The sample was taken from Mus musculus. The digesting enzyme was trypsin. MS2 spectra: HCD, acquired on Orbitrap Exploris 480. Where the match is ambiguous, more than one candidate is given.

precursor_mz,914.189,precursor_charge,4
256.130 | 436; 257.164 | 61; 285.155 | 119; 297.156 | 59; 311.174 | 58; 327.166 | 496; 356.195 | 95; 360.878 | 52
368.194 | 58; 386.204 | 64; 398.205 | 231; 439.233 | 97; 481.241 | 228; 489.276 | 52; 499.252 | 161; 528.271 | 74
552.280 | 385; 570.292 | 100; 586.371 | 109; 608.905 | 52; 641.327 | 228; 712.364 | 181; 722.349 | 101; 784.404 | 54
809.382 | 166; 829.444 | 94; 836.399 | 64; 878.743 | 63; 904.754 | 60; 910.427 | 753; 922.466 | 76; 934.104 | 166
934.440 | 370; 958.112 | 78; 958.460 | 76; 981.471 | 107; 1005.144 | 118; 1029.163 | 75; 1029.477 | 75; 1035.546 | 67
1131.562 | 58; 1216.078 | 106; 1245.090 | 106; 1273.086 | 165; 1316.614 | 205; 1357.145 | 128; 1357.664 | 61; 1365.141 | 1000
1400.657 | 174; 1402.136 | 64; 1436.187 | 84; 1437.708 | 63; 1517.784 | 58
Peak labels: 256.13 b3, 285.16 internal AAAA, 311.17 internal AAAP, 327.17 b4, 398.21 b5, 481.24 b6-H2O, 499.25 b6, 552.28 b7-H2O, 570.29 b7, 586.37 y5, 641.33 b8, 712.36 b9, 910.43 y26(3+), 934.10 y27(3+), 934.44 y27(3+) iso1, 981.47 y29(3+), 1005.14 y30(3+), 1216.08 y22(2+), 1273.09 y24(2+), 1316.61 y25(2+), 1365.14 y26(2+), 1400.66 y27(2+), 1436.19 y28(2+)
Call: (ac)-AAAAATAAAAAAPSGGGGGGEEERLEEKSEDQDLQGLR (prob. 0.90)
PTMs: acetylation on the N-terminus | Formula: C148H241N47O61 | Calculated mass: 3652.7201 Da | Matched intensity: 73% | Bond coverage: 14 of 37 | Observed mass: 3652.727 Da